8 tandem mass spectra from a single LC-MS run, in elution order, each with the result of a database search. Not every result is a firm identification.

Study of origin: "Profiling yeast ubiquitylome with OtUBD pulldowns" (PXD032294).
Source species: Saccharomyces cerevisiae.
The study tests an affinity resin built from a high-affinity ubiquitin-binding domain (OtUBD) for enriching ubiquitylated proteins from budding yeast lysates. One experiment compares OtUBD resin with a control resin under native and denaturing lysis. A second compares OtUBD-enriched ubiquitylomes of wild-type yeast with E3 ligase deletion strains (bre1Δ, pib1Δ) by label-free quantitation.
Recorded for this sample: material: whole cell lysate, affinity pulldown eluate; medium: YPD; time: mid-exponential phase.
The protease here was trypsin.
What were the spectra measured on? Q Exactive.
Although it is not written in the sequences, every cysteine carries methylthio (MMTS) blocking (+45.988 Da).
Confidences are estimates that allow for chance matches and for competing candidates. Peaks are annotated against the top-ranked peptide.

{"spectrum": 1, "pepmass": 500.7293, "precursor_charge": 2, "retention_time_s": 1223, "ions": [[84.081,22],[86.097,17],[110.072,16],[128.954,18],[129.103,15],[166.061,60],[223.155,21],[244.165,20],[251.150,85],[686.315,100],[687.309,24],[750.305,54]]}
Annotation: 750.305 (y6), 251.150 (b2 +LH), 686.315 (y6-CH4SO), 223.155 (a2), 86.097 (immonium L/I), 110.072 (immonium H)
Assignment: LHPM(+15.99)DSER
Estimated confidence: tentative
Competing matches: n/a

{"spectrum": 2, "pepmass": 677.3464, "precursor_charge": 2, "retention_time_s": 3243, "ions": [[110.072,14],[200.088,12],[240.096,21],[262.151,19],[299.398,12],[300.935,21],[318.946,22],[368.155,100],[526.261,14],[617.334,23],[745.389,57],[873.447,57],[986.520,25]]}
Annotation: 262.151 (y2 +SR), 617.334 (y5 +NQI), 745.389 (y6 +Q), 873.447 (y7 +Q), 986.520 (y8 +L), 240.096 (b2 +(-17.03)-QQ), 368.155 (b3 +Q)
Assignment: (-17.03)-QQQLQQNQISR
Estimated confidence: confident
Competing matches: n/a
Monoisotopic mass: 1352.6797 Da | Mass error: -1.1 ppm | Cleavages seen: 6 of 10 | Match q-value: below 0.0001

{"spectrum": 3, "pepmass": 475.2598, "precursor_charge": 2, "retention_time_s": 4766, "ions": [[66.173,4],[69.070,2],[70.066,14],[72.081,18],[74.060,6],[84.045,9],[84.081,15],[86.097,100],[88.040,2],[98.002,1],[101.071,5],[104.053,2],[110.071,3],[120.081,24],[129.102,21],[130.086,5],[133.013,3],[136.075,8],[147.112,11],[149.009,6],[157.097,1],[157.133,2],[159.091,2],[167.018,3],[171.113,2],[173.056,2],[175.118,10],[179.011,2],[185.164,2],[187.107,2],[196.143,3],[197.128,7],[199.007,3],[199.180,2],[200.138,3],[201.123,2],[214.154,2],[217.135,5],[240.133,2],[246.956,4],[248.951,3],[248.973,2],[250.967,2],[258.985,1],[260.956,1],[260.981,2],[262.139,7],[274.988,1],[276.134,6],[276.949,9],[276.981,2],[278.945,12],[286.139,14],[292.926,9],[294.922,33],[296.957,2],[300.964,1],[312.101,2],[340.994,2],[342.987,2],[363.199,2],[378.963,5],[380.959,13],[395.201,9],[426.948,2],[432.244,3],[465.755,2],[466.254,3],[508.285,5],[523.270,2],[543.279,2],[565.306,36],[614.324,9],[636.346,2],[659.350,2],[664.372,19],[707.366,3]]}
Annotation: 175.118 (y1 +R), 395.201 (y3 +GY), 508.285 (y4 +I), 565.306 (y5 +G), 664.372 (y6 +V), 173.056 (b2 +GD), 286.139 (b3 +I), 466.254 (precursor-H2O++), 129.102 (int VG-CO), 157.097 (int VG), 171.113 (int GI), 72.081 (immonium V), 86.097 (immonium L/I), 88.040 (immonium D), 136.075 (immonium Y)
Assignment: GDIVGIGYR
Estimated confidence: confident
Competing matches: n/a
Monoisotopic mass: 948.5029 Da | Mass error: +2.3 ppm | Cleavages seen: 6 of 8 | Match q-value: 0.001

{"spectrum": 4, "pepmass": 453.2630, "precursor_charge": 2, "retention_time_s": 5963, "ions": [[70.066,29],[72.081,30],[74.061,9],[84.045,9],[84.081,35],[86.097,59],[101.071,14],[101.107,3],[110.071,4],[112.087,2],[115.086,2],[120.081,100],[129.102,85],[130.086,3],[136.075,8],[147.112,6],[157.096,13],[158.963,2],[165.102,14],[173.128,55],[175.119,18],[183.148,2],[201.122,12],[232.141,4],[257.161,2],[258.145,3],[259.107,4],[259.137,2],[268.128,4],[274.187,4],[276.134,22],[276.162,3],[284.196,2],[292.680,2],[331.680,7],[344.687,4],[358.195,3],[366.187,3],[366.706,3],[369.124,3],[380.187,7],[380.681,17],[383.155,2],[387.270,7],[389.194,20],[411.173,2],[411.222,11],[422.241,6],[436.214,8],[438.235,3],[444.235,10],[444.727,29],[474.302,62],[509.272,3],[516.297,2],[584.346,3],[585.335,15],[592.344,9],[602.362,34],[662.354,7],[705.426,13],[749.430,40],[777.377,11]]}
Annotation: 175.119 (y1 +R), 274.187 (y2 +V), 387.270 (y3 +L), 474.302 (y4 +S), 602.362 (y5 +Q), 749.430 (y6 +F), 157.096 (b2 +GV), 257.161 (y2-NH3), 584.346 (y5-H2O), 585.335 (y5-NH3), 292.680 (y5-H2O++), 366.706 (y6-NH3++), 129.102 (a2), 173.128 (int SL-CO), 201.122 (int SL), 276.134 (int FQ), 72.081 (immonium V), 84.045 (immonium Q-NH3), 86.097 (immonium L/I), 101.071 (immonium Q), 112.087 (immonium R-NH3), 120.081 (immonium F)
Assignment: GVFQSLVR
Estimated confidence: confident
Competing matches: n/a
Monoisotopic mass: 904.5131 Da | Mass error: -1.8 ppm | Cleavages seen: 6 of 7 | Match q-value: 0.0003

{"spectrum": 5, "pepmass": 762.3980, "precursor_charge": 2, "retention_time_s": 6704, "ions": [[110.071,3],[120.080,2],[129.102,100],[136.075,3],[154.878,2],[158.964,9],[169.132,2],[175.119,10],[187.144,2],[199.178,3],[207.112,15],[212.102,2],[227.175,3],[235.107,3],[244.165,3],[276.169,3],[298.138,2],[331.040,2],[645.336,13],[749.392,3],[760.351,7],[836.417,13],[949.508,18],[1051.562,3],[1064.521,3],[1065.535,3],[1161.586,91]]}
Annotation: 175.119 (y1 +R), 749.392 (y6), 836.417 (y7 +S), 949.508 (y8 +I), 1161.586 (y10 +PD), 235.107 (b2 +SF), 207.112 (a2), 276.169 (int FK), 120.080 (immonium F)
Assignment: SFKPDISFNEALR
Estimated confidence: confident
Competing matches: n/a
Monoisotopic mass: 1522.7780 Da | Mass error: +2.3 ppm | Cleavages seen: 6 of 12 | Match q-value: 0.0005

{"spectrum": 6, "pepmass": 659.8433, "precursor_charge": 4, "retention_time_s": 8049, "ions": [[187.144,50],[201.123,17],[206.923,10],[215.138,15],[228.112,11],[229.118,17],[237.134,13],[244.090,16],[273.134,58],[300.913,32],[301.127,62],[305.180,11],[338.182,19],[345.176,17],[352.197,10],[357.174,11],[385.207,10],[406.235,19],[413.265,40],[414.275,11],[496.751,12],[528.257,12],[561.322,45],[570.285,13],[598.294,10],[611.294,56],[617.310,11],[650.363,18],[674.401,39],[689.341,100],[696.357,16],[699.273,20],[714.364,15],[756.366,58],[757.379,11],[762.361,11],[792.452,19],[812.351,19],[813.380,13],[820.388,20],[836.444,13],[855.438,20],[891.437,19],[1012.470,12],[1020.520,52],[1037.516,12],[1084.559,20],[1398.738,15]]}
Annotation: 561.322 (y5), 674.401 (y6 +I), 406.235 (y7++ +H), 1084.559 (y10 +DGT), 1398.738 (y13 +SNI), 301.127 (b2 +HY), 528.257 (b5 +AGV), 756.366 (b7 +LD), 855.438 (b8 +V), 496.751 (b9++ +H), 570.285 (b10++ +F), 237.134 (y4-NH3++), 273.134 (a2), 352.197 (int THI), 385.207 (int GVLD)
Assignment: HYAGVLDVHFVSNIDGTHIAETLK
Estimated confidence: fairly confident
Competing matches: n/a
Monoisotopic mass: 2635.3395 Da | Mass error: +1.8 ppm | Cleavages seen: 11 of 23 | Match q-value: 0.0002
Likely also present: IDLGDTVPGFAAMPESAASK (3+, m/z 659.66): 229.118 (b2), 305.180 (y3), 689.341 (y7), 714.364 (b7), 820.388 (y8)

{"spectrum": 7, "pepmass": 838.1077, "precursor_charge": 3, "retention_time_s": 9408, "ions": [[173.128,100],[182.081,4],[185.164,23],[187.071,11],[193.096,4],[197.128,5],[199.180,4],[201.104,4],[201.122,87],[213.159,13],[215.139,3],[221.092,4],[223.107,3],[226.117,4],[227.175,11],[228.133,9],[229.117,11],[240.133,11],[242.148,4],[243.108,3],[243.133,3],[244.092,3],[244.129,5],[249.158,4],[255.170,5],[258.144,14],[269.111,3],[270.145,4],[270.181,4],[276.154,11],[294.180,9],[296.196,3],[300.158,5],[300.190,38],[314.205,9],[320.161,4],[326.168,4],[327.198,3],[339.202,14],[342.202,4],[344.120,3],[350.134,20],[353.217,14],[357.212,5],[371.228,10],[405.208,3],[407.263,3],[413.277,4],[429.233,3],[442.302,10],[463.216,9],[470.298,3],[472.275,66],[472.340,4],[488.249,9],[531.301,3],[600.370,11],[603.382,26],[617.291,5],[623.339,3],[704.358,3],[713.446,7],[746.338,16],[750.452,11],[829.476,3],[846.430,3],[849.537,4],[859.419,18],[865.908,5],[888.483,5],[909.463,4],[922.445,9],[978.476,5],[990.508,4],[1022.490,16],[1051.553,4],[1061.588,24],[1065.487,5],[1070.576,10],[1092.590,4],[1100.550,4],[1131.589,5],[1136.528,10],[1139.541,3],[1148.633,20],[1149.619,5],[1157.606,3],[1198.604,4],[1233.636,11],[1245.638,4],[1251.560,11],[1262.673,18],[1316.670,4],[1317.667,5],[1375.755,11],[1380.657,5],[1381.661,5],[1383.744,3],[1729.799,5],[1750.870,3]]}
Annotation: 276.154 (y2 +EK), 472.275 (y4 +PV), 600.370 (y5 +K), 713.446 (y6 +L), 1070.576 (y9 +NQD), 1233.636 (y10 +Y), 1380.657 (y11 +M(+15.99)), 1729.799 (y14 +DSF), 978.476 (y16++ +IL), 201.122 (b2 +SI), 314.205 (b3 +L), 371.228 (b4 +G), 470.298 (b5 +V), 258.144 (y2-H2O), 357.212 (y3-H2O), 1316.670 (y11-CH4SO), 296.196 (b3-H2O), 353.217 (b4-H2O), 173.128 (a2), 442.302 (a5), 226.117 (int GVS-H2O), 244.129 (int GVS), 270.181 (int LGV), 300.190 (int VSI), 326.168 (int PVE), 342.202 (int ILD), 350.134 (int DSF), 429.233 (int SILD), 463.216 (int LDSF), 1317.667 (y11-CH4SO isotope), 1381.661 (y11 isotope)
Assignment: SILGVSILDSFM(+15.99)YNQDLKPVEK
Estimated confidence: confident
Competing matches: n/a
Monoisotopic mass: 2511.2931 Da | Mass error: +3.3 ppm | Cleavages seen: 13 of 21 | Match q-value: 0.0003

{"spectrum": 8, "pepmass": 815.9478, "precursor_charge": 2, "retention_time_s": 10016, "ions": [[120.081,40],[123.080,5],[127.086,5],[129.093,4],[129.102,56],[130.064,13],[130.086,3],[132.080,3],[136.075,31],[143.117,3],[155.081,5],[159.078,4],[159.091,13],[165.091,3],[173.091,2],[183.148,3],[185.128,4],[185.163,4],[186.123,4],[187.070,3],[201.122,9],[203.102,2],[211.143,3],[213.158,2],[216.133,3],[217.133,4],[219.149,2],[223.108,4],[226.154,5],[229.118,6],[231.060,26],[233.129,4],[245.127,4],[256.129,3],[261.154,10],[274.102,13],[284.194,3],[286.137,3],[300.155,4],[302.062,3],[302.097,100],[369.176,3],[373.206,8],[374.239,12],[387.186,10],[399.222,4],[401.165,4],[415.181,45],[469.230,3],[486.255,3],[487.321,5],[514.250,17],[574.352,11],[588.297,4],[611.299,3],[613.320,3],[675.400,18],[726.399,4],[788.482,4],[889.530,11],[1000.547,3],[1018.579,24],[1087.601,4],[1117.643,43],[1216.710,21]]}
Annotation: 261.154 (y2 +NK), 374.239 (y3 +L), 487.321 (y4 +L), 574.352 (y5 +S), 675.400 (y6 +T), 788.482 (y7 +I), 889.530 (y8 +T), 1018.579 (y9 +E), 1117.643 (y10 +V), 1216.710 (y11 +V), 231.060 (b2 +DD), 302.097 (b3 +A), 415.181 (b4 +L), 514.250 (b5 +V), 613.320 (b6 +V), 129.102 (y1-H2O), 130.086 (y1-NH3), 274.102 (a3), 387.186 (a4), 486.255 (a5), 159.078 (int DA-CO), 185.128 (int AL), 185.163 (int LV-CO), 187.070 (int DA), 201.122 (int SL), 213.158 (int LV), 229.118 (int VE), 284.194 (int ALV), 300.155 (int DAL), 399.222 (int DALV)
Assignment: DDALVVETITSLLNK
Estimated confidence: confident
Competing matches: n/a
Monoisotopic mass: 1629.8825 Da | Mass error: -0.9 ppm | Cleavages seen: 12 of 14 | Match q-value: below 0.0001